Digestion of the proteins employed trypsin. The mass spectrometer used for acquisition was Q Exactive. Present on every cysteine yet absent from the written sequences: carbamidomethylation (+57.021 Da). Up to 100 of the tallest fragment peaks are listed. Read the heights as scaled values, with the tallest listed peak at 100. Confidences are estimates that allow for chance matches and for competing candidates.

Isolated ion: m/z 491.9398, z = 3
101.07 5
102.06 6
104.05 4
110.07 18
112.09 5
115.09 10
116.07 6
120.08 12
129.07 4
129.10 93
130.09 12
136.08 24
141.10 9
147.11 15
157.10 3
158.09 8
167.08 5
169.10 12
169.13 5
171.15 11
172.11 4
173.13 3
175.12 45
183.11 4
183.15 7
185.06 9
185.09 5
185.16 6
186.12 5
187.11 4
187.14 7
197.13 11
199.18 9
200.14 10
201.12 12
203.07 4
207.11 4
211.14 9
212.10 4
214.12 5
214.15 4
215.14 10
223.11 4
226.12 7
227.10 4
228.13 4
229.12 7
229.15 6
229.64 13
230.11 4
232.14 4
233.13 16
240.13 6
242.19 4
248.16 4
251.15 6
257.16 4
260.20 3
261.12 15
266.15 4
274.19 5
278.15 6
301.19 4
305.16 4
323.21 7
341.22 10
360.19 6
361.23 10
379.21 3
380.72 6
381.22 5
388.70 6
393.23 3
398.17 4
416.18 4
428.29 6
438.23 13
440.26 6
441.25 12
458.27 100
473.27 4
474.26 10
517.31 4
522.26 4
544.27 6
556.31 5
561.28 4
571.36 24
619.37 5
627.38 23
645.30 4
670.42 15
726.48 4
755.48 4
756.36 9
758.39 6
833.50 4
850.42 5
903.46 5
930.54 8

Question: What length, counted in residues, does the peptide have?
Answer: Length: 13 residues.

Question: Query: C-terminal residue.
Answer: That is arginine (R).

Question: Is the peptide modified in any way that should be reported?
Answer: Modifications to report: none.

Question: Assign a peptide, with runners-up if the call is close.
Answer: DDKGKPYVLPSVR [99%]

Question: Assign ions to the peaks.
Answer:
y1: 175.12
y2: 274.19
y4: 458.27
y4++: 229.64
y5: 571.36
y6: 670.42
y8: 930.54
b4: 416.18
b5: 544.27
b8: 903.46
y1-NH3: 158.09
y2-NH3: 257.16
y4-H2O: 440.26
y4-NH3: 441.25
b4-H2O: 398.17
a2: 203.07
int. PYV: 360.19
imm. R-NH3: 112.09
imm. Y: 136.08